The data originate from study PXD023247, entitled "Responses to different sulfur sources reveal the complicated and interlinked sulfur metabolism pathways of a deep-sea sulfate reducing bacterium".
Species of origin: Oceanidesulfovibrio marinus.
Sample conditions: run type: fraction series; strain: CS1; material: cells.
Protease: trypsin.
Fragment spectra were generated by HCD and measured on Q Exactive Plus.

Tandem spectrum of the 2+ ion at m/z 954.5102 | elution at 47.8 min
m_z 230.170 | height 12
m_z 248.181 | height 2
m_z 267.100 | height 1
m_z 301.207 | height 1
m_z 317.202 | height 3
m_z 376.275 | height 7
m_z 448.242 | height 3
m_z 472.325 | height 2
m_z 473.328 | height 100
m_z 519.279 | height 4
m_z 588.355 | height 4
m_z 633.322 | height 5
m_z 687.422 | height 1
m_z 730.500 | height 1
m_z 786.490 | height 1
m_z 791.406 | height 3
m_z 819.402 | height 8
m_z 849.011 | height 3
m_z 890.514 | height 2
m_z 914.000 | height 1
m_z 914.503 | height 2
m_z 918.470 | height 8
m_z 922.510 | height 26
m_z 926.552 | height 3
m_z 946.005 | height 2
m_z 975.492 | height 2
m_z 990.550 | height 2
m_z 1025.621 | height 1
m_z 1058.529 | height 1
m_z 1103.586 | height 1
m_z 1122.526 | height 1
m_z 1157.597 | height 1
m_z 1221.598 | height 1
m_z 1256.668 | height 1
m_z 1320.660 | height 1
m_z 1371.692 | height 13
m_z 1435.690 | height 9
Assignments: 473.328 is y2, 922.510 is precursor-CH4SO 2+, 1371.692 is b11-CH4SO, 230.170 is intact tag, 1435.690 is b11, 918.470 is b6, 819.402 is b5, 376.275 is y1, 633.322 is b4, 588.355 is y3, 519.279 is b3, 448.242 is b2, 317.202 is b1, 791.406 is a5, 926.552 is y7-CH4SO, 990.550 is y7, 975.492 is b7, 687.422 is y4, 1058.529 is b8-CH4SO, 1157.597 is b9-CH4SO, 1256.668 is b10-CH4SO, 1025.621 is y8-CH4SO, 1221.598 is b9, 1122.526 is b8, 786.490 is y5, 1320.660 is b10
Proposed sequence: [+229.1629]-SMANWVGM[+15.9949]VVDPK[+229.1629] (secure)
Monoisotopic mass: 1907.0051 Da; Precursor error: +0.4 ppm; Intensity explained: 93%; Cleavages seen: 12 of 12; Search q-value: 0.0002; Observed mass: 1907.006 Da; Residues whose order the peaks leave open: none